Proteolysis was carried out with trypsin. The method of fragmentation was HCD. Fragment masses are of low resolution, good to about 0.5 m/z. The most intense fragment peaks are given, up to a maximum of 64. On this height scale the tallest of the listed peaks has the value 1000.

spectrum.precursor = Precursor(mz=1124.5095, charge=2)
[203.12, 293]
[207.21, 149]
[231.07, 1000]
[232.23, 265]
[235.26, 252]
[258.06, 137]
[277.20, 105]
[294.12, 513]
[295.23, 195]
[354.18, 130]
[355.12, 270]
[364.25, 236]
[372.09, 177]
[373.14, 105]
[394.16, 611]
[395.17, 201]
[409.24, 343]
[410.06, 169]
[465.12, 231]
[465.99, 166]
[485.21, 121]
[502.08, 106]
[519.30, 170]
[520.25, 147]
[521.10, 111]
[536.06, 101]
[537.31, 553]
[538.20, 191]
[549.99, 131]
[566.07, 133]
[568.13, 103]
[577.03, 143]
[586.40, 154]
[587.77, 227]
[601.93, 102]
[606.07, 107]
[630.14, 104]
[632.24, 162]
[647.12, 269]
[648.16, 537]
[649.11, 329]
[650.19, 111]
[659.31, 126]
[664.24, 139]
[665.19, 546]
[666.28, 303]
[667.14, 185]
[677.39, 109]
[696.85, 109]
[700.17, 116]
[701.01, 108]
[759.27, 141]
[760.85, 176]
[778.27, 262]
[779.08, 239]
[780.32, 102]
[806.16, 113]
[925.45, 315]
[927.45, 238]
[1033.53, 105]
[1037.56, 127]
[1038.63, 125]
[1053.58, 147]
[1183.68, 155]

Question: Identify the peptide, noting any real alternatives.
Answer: TEYAETEQNEQFIQQDFK (99%)

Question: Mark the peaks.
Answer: [(203.12, "a2"), (231.07, "b2"), (294.12, "y2"), (394.16, "b3"), (395.17, "b3 iso1"), (409.24, "y3"), (465.12, "b4"), (537.31, "y4"), (538.20, "y4 iso1"), (665.19, "y5"), (666.28, "y5 iso1"), (778.27, "y6"), (925.45, "y7"), (1053.58, "y8")]

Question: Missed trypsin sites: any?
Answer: There are none.